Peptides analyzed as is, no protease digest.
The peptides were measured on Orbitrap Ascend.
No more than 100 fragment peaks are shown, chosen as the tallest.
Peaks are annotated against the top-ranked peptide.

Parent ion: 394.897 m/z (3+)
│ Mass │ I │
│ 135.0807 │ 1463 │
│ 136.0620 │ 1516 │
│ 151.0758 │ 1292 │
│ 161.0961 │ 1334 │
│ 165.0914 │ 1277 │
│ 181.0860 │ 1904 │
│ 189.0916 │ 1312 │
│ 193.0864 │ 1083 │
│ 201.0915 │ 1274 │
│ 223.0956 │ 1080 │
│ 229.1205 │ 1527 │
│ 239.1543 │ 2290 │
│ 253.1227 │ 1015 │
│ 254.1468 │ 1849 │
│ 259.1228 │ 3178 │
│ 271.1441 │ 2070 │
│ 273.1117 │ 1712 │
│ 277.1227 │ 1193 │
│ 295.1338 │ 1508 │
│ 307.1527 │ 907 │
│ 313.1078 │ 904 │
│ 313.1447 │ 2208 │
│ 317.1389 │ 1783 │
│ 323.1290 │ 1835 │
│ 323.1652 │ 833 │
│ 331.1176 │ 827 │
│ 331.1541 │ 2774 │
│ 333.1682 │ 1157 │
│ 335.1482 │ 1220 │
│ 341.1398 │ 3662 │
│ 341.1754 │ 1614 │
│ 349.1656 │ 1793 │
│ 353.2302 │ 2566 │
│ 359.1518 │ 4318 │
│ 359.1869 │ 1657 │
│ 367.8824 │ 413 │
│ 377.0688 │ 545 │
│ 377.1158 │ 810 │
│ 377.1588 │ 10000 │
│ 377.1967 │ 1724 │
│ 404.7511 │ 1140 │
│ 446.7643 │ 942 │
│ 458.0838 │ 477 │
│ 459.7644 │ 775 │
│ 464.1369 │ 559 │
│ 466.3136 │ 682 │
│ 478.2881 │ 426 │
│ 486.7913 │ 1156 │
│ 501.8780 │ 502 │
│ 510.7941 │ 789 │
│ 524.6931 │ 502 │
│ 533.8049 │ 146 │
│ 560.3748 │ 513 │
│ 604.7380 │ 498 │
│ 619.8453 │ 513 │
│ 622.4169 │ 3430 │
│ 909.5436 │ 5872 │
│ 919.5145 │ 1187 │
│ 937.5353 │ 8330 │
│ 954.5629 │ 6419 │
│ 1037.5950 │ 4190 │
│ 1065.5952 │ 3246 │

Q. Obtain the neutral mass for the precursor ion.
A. (m/z − 1.00728) × 3 = 1181.669 Da.

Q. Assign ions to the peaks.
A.
y2-NH3	229.12
b3	353.23
y5++	359.19
b6++	404.75
b4	466.31
b5	622.42
a7	909.54
b7	937.54
a8	1037.60
b8	1065.60

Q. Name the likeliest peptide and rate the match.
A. RPVLRWEQV [99%]

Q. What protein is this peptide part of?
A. E3 ubiquitin-protein ligase HECTD3 (HECTD3, Q5T447), residues 173 to 181.